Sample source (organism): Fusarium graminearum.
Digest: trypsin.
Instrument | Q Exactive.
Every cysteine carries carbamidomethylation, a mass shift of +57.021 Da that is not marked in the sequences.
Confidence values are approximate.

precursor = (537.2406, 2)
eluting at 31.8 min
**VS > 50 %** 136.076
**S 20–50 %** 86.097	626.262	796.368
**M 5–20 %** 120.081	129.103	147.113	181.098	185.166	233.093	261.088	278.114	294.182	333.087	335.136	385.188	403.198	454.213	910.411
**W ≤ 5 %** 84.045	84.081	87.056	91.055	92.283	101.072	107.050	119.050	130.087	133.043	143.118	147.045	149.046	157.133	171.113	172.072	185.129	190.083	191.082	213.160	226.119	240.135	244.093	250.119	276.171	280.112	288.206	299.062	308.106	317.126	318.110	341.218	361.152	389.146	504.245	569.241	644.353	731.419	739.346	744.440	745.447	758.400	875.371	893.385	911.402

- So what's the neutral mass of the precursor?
  From (m/z − 1.00728) × 2 we get 1072.467 Da.

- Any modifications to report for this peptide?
  No modification to report.

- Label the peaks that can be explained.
  147.113 [y1 +K]; 294.182 [y2 +F]; 454.213 [y3 +C]; 569.241 [y4 +D]; 626.262 [y5 +G]; 739.346 [y6 +I]; 796.368 [y7 +G]; 910.411 [y8 +N]; 278.114 [b2 +YN]; 335.136 [b3 +G]; 129.103 [y1-H2O]; 130.087 [y1-NH3]; 276.171 [y2-H2O]; 893.385 [y8-NH3]; 261.088 [b2-NH3]; 317.126 [b3-H2O]; 318.110 [b3-NH3]; 250.119 [a2]; 143.118 [internal GI-CO]; 171.113 [internal GI]; 172.072 [internal NG]; 280.112 [internal CF-CO]; 308.106 [internal CF]; 333.087 [internal GDC]; 84.081 [imm. K-NH3]; 86.097 [imm. L/I]; 87.056 [imm. N]; 120.081 [imm. F]; 133.043 [imm. C(cam)]; 136.076 [imm. Y]

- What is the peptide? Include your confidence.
  YNGIGDCFK [99%]